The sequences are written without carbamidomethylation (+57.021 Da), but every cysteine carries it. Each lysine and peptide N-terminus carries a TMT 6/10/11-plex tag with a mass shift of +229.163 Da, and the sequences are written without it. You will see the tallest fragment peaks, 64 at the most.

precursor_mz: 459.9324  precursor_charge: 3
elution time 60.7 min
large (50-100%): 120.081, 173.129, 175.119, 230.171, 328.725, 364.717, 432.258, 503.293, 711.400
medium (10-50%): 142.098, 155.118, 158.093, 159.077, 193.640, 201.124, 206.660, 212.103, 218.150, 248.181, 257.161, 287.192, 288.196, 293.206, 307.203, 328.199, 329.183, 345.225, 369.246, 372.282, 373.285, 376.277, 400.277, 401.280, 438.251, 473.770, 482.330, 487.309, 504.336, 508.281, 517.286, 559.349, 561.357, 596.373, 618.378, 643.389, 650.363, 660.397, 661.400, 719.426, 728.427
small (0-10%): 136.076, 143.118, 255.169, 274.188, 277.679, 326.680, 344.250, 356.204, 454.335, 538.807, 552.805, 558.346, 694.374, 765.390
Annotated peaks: b4++ at 364.717, y1+ at 175.119, F immonium at 120.081, y5+ at 503.293, b4-NH3+ at 711.400, cleaved tag at 230.171, y4+ at 432.258, y6+ at 650.363, b7++ at 517.286, b7-H2O++ at 508.281, b6++ at 473.770, y1-NH3+ at 158.093, b2-NH3+ at 482.330, b3-NH3+ at 596.373, y2-NH3+ at 257.161, b5++ at 438.251, b1++ at 193.640, internal AS at 159.077, b3++ at 307.203, y3-NH3+ at 328.199, internal ASAV at 329.183, b4+ at 728.427, y3+ at 345.225, y7+ at 765.390, b8++ at 552.805, y2+ at 274.188, b4-NH3++ at 356.204
Sequence: RLNDFASAVR
Conf.: near certain, 99%
Modifications: only the fixed ones
Error: +1.9 ppm
Share of listed intensity explained: 54%
From protein: Cytochrome c oxidase subunit 5A, mitochondrial (Cox5a, P12787)
Protein's organism: Mus musculus
Precursor neutral mass: 1376.775 Da

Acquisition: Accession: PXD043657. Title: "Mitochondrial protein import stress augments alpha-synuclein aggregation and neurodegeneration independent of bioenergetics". In terms of species, the sample is from Mus musculus. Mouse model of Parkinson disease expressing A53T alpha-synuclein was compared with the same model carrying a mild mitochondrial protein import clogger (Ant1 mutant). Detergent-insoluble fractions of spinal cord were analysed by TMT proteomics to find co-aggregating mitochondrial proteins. The peptides result from digestion with trypsin. The instrument used was Orbitrap Fusion Lumos.